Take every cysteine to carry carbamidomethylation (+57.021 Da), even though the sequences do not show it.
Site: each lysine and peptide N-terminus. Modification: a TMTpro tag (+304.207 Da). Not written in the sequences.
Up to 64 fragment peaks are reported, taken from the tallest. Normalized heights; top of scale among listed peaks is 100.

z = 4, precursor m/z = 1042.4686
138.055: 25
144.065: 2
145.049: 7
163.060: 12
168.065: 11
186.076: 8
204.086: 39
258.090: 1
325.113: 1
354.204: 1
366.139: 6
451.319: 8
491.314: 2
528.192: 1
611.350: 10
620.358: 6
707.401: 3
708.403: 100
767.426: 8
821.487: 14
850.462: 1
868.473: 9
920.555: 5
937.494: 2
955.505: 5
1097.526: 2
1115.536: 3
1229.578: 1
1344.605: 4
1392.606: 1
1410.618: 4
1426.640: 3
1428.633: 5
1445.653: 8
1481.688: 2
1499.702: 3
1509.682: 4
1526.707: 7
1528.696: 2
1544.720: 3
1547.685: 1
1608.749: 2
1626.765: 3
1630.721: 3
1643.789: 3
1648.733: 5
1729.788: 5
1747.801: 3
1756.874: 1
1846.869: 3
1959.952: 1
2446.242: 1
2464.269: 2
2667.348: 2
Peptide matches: {"SVEFTSCN[Glycan:HexNAc2Hex8]DTVVIPCK": 0.90}
Calculated monoisotopic mass: 4165.8448 Da
Matched intensity: 82%
Backbone bonds with an ion: 14 of 15
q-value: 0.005
Protein's organism: Rattus norvegicus
Annotation:
mz,ion
138.055,HexNAc fragment
144.065,HexNAc fragment
168.065,HexNAc-2H2O
186.076,HexNAc-H2O
204.086,HexNAc
258.090,int(PC)
366.139,HexHexNAc
451.319,y1
491.314,b2
528.192,Hex2HexNAc
611.350,y2
620.358,b3
708.403,y3
767.426,b4
821.487,y4
850.462,b5-H2O
868.473,b5
920.555,y5
937.494,b6-H2O
955.505,b6
1097.526,b7-H2O
1115.536,b7
1229.578,b8
1344.605,b9
1428.633,b10-NH3
1445.653,b10
1526.707,b11-H2O
1544.720,b11
1626.765,b12-NH3
1643.789,b12
1756.874,b13
2464.269,Y0
2667.348,Y1

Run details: The sample was obtained from Rattus norvegicus. Recorded for this sample: material: hippocampus; time: young adult (8 weeks old at start); tmt mix: ethanol gavage and water gavage rats; fraction: 23. Protein cleavage by trypsin. Acquisition was done on Q Exactive HF.